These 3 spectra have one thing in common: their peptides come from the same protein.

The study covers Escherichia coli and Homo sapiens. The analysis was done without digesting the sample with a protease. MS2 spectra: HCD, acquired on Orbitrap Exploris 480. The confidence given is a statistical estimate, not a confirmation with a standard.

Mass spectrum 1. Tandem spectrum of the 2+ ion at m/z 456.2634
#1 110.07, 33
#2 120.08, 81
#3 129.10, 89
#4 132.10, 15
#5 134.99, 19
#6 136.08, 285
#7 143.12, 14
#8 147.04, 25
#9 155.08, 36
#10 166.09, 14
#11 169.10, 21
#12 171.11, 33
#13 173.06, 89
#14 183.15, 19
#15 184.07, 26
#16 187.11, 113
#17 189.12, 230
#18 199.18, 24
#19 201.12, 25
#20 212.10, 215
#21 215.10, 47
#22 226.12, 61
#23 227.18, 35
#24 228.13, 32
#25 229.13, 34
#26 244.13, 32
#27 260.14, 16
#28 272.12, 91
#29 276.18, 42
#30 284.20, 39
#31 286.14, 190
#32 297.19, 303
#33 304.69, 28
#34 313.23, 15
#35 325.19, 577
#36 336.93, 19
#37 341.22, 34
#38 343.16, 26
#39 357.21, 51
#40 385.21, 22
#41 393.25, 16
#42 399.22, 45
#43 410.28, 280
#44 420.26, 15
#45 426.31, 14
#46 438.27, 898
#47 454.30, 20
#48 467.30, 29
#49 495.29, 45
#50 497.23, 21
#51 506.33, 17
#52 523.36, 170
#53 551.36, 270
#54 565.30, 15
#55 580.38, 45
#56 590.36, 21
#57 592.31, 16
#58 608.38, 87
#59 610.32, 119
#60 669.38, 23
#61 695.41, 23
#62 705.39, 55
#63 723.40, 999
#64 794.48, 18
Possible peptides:
#1 PGGLLLGDVA [99%]
What each peak is: {"189.12": "y2", "155.08": "b2", "212.10": "b3", "325.19": "b4", "438.27": "b5", "551.36": "b6", "608.38": "b7", "723.40": "b8", "171.11": "y2-H2O", "286.14": "y3-H2O", "343.16": "y4-H2O", "420.26": "b5-H2O", "590.36": "b7-H2O", "705.39": "b8-H2O", "297.19": "a4", "410.28": "a5", "523.36": "a6", "580.38": "a7", "695.41": "a8", "173.06": "int(GD)", "187.11": "int(DV-CO)", "199.18": "int(LL-CO)", "215.10": "int(DV)", "227.18": "int(LL)", "228.13": "int(GGL)", "272.12": "int(GDV)", "284.20": "int(GLL)", "341.22": "int(GGLL)", "385.21": "int(LGDV)", "399.22": "int(LLGD)"}

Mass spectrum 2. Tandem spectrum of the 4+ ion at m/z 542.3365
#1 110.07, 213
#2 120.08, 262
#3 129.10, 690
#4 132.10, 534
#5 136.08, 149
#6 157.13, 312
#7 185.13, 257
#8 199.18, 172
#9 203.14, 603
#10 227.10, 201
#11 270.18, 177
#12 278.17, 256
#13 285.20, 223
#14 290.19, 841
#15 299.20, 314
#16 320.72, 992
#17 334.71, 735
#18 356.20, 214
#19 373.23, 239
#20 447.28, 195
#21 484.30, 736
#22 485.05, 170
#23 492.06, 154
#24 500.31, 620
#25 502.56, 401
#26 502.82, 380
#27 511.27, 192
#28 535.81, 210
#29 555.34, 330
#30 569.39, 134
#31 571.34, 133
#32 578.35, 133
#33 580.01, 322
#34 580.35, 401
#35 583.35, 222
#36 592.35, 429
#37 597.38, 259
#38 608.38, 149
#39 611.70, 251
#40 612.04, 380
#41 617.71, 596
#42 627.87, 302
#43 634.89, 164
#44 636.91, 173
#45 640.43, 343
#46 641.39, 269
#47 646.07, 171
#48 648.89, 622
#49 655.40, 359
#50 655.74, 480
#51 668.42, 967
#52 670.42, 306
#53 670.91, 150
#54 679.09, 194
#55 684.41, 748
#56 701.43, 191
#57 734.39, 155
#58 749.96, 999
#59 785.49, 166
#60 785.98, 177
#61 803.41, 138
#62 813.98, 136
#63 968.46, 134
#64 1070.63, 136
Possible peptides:
#1 GRAAKLAPEFAKRNVKLIAL [99%]
What each peak is: {"132.10": "y1", "203.14": "y2", "636.91": "y11²⁺", "701.43": "y12²⁺", "749.96": "y13²⁺", "500.31": "y13³⁺", "356.20": "b4", "484.30": "b5", "597.38": "b6", "299.20": "b6²⁺", "668.42": "b7", "334.71": "b7²⁺", "580.01": "b16³⁺", "617.71": "b17³⁺", "655.40": "b18³⁺", "679.09": "b19³⁺", "185.13": "y2-H2O", "290.19": "b6-H2O²⁺", "569.39": "a6", "640.43": "a7", "227.10": "int(PE)", "120.08": "immonium F", "580.35": "b16³⁺ 13C", "655.74": "b18³⁺ 13C"}

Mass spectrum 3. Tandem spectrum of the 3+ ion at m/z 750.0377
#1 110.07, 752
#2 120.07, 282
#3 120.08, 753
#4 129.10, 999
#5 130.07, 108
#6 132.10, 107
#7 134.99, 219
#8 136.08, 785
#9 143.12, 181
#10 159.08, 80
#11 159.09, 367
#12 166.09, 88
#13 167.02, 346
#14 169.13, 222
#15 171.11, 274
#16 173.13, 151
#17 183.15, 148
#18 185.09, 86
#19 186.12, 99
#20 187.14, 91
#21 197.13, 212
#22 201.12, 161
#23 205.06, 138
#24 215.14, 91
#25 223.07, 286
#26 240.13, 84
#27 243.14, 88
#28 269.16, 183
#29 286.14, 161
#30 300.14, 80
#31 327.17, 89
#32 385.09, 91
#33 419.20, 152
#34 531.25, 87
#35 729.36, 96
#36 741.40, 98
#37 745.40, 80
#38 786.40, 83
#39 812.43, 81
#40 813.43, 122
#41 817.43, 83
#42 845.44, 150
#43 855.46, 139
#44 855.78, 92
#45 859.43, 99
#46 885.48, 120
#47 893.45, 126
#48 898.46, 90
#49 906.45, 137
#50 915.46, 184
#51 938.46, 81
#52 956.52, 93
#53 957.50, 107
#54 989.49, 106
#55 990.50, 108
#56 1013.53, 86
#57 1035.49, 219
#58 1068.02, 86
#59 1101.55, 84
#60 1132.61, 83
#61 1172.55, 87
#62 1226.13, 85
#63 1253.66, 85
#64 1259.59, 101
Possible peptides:
#1 LGDSWGILFSHPRDFTPVCT [90%]
What each peak is: {"120.07": "y1", "223.07": "y2", "419.20": "y4", "1035.49": "y9", "1172.55": "y10", "1259.59": "y11", "845.44": "y15²⁺", "938.46": "y16²⁺", "171.11": "b2", "286.14": "b3", "729.36": "b7", "915.46": "b16²⁺", "1013.53": "b18²⁺", "205.06": "y2-H2O", "906.45": "b16-H2O²⁺", "143.12": "a2", "169.13": "int(PV-CO)", "197.13": "int(PV)", "300.14": "int(PVC)", "110.07": "immonium H", "120.08": "immonium F", "159.09": "immonium W"}

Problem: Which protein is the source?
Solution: Peroxiredoxin-6 (PRDX6, P30041, Homo sapiens).

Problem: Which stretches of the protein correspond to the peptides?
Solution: PGGLLLGDVA (2-11), LGDSWGILFSHPRDFTPVCT (29-48), GRAAKLAPEFAKRNVKLIAL (52-71).

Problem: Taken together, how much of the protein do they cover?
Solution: Residue count: 50 covered of 224 total (22%).